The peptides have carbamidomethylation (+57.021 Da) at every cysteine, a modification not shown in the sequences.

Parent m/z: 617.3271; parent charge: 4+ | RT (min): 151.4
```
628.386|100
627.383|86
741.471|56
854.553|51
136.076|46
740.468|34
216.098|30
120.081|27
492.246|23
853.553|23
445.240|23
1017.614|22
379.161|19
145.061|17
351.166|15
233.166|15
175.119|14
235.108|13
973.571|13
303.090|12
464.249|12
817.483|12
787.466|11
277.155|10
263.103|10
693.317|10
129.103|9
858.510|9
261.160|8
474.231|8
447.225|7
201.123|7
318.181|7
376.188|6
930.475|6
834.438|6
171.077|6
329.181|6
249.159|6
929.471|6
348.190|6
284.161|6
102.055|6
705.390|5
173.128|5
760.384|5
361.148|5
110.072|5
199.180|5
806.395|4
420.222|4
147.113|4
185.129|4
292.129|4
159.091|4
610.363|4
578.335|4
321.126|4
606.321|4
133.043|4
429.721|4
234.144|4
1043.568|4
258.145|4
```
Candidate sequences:
- KKLDSLGLCSVSCALEFIPNSK | 90%
Chemical formula: C107H180N28O34S2 | Bond coverage: 8 of 21 | Precursor neutral mass: 2465.279 Da | Order not shown by the fragments: L3-A14, F17-I18
Fragment annotation:
- imm E, 102.055
- imm F, 120.081
- b2++, 129.103
- imm C(cam), 133.043
- y1, 147.113
- y2, 234.144
- y3, 348.190
- y4, 445.240
- y6, 705.390
- b14++, 760.384
- y7, 834.438
Probably mixed in: SGAYLIPLLER [z=2] - b2 145.061, y1 175.119, b3 216.098, b4 379.161, b5 492.246, y5 627.383, y6 740.468, y7 853.553

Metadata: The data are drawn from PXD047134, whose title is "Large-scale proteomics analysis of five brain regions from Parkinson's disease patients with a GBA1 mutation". The sample is from Homo sapiens. Proteolysis was carried out with trypsin. How were the spectra acquired? On Q Exactive HF, using HCD.